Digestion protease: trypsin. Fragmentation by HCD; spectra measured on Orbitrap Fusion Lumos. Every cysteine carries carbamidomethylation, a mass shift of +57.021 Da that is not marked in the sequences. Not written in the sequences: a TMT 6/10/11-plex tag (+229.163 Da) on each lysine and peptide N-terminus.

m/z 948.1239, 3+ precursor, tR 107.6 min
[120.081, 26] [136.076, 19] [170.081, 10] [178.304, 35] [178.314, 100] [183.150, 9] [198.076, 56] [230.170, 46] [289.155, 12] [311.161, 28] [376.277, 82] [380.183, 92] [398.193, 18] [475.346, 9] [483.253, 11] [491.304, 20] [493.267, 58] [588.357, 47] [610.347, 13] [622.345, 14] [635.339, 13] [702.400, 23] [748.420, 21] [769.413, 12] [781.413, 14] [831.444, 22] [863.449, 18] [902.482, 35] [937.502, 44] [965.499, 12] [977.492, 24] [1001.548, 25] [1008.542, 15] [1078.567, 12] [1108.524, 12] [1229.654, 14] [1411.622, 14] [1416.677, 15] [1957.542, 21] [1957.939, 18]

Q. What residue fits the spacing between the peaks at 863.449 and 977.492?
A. The distance between the peaks is 114.043, which fits the residue mass of asparagine (N), 114.043.

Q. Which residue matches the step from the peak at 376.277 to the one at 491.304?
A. Subtraction gives 115.027, which matches the residue mass of aspartate (D) (115.027).

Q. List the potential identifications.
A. QYNLDNMMDGFYIAPAFMDK
Posterior probability: 0.99

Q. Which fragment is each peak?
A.
ion	m/z
imm(F)	120.081
imm(Y)	136.076
tag ion	230.170
y1	376.277
y2	491.304
y3	622.345
b3	635.339
b4	748.420
y4	769.413
b5	863.449
y6	937.502
b6	977.492
y7	1008.542
b7	1108.524
b10	1411.622